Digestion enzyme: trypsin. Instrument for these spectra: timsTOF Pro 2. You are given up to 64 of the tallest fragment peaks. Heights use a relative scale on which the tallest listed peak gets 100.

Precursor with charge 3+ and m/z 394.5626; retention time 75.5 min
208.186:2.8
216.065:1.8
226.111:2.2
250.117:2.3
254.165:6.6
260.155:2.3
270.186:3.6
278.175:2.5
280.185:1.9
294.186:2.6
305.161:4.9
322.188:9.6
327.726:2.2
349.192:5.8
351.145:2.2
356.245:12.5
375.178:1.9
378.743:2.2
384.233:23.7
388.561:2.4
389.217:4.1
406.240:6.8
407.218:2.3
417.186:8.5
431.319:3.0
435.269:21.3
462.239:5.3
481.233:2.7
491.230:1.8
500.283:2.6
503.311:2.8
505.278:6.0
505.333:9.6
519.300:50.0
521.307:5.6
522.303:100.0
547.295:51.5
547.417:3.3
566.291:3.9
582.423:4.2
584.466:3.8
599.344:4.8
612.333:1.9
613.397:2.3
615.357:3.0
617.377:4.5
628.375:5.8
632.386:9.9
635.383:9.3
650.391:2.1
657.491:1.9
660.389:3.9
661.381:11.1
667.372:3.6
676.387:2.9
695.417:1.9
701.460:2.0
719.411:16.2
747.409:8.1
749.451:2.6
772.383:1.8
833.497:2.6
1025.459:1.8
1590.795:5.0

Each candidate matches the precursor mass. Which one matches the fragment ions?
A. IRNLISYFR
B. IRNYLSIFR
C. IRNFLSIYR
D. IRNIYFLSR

The answer is B. Matched b and y ions: 2 for A, 7 for B, 1 for C and 3 for D.

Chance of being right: 99%
Ions assigned: 305.161 y2-NH3; 322.188 y2; 384.233 b3; 388.561 precursor-H2O³⁺; 435.269 y3; 505.278 y4-NH3; 519.300 a4; 522.303 y4; 547.295 b4; 617.377 y5-H2O; 635.383 y5; 719.411 a6; 747.409 b6